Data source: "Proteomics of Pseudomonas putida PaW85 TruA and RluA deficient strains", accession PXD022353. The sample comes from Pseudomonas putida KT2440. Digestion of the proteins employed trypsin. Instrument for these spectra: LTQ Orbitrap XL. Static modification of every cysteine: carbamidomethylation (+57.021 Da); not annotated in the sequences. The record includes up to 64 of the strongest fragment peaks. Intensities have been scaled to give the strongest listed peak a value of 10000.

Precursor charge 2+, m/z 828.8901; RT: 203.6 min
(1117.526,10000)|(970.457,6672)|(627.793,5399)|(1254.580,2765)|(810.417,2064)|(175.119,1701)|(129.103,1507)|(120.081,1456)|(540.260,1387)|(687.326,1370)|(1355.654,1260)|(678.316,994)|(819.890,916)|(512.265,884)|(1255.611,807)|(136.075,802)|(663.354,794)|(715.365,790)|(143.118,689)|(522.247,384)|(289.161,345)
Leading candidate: GLMTHFCFFNLGGR (confident)
Monoisotopic mass: 1655.7701 Da
Precursor error: -2.7 ppm
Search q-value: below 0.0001
Protein: tRNA sulfurtransferase (thiI, Q88CY4)
Protein positions: 203-216
Protein's organism: Pseudomonas putida
Observed mass: 1655.766 Da
Order taken from the database: G1-M3, F9-L11
Ions assigned: 175.119 y1, 289.161 y3, 663.354 y6, 810.417 y7, 970.457 y8, 1117.526 y9, 1254.580 y10, 627.793 y10^2+, 678.316 y11^2+, 540.260 b5, 687.326 b6, 522.247 b5-18, 143.118 a2, 512.265 a5, 819.890 prec-18^2+, 120.081 imm. F